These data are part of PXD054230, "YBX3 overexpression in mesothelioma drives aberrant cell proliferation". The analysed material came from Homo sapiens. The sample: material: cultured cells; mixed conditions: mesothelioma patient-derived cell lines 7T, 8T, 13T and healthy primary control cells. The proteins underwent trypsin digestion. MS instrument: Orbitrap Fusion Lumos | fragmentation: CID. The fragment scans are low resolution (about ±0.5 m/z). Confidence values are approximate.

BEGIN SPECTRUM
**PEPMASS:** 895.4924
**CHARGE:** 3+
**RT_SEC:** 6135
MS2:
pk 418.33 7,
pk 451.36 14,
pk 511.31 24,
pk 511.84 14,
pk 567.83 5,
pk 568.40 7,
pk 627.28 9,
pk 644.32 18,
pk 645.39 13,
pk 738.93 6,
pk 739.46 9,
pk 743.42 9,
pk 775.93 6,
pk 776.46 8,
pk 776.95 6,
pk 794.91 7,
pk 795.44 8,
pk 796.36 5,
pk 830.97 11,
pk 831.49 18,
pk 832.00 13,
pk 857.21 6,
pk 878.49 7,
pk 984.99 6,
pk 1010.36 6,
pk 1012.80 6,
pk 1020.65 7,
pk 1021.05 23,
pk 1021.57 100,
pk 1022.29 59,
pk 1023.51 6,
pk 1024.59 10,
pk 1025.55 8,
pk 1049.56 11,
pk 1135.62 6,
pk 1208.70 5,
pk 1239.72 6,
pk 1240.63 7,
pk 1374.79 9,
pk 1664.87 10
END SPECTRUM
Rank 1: TDLSNIPGLLAIDQVLPEESQK[+304.2071]
Match probability: 0.90
Mods: a TMTpro tag on K22
Molecular formula: C112[13C]7H199N27[15N]2O40
Calculated mass: 2683.4605 Da
Precursor mass error: -1.9 ppm
Intensity explained: 48%
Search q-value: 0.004
Protein: WD repeat-containing protein 44 (WDR44, Q5JSH3)
Protein's organism: Homo sapiens
Ions assigned:
451.36 y1
1021.57 y6
511.31 y6 2+
567.83 y7 2+
738.93 y10 2+
830.97 y12 2+
1021.05 y16 2+
644.32 b6
1024.59 b10
1208.70 b12
775.93 b15 2+
878.49 y13-H2O 2+
627.28 b6-NH3
1025.55 b10 isotope